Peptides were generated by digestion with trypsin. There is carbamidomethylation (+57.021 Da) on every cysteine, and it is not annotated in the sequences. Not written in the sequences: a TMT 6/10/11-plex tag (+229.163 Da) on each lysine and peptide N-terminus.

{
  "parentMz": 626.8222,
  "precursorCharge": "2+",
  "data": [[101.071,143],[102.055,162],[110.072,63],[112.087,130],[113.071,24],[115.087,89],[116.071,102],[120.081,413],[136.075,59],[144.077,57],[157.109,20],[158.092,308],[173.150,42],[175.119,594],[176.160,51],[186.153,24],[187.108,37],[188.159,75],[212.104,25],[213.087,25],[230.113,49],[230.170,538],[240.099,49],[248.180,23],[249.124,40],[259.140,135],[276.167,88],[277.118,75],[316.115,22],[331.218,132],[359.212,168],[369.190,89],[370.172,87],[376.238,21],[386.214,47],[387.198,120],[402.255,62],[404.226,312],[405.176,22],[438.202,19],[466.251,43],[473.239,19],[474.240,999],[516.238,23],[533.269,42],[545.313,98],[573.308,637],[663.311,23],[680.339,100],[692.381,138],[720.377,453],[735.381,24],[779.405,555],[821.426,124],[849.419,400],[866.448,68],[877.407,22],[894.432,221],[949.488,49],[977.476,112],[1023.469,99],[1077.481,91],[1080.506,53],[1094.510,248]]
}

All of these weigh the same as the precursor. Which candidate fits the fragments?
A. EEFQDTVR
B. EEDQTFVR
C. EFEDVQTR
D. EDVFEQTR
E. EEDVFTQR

D, peptide EDVFEQTR. Totals of matched b and y ions: 3 for A, 3 for B, 7 for C, 13 for D and 5 for E.

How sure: very high
Identified fragments:
m/z 474.24: b2
m/z 573.31: b3
m/z 175.12: y1
m/z 779.41: y6
m/z 230.17: intact tag
m/z 720.38: b4
m/z 120.08: Imm-F
m/z 849.42: b5
m/z 404.23: y3
m/z 158.09: y1-NH3
m/z 894.43: y7
m/z 359.21: b1
m/z 102.06: Imm-E
m/z 101.07: Imm-Q
m/z 692.38: a4
m/z 259.14: y2-NH3
m/z 331.22: a1
m/z 112.09: Imm-R-NH3
m/z 821.43: a5
m/z 387.20: y3-NH3
m/z 977.48: b6
m/z 680.34: y5
m/z 545.31: a3
m/z 276.17: y2
m/z 277.12: int FE
m/z 230.11: int QT
m/z 949.49: a6
m/z 386.21: y3-H2O
m/z 533.27: y4
m/z 249.12: int FE-CO
m/z 212.10: int QT-H2O
m/z 516.24: y4-NH3
m/z 663.31: y5-NH3
m/z 877.41: y7-NH3
m/z 405.18: int FEQ
m/z 157.11: y1-H2O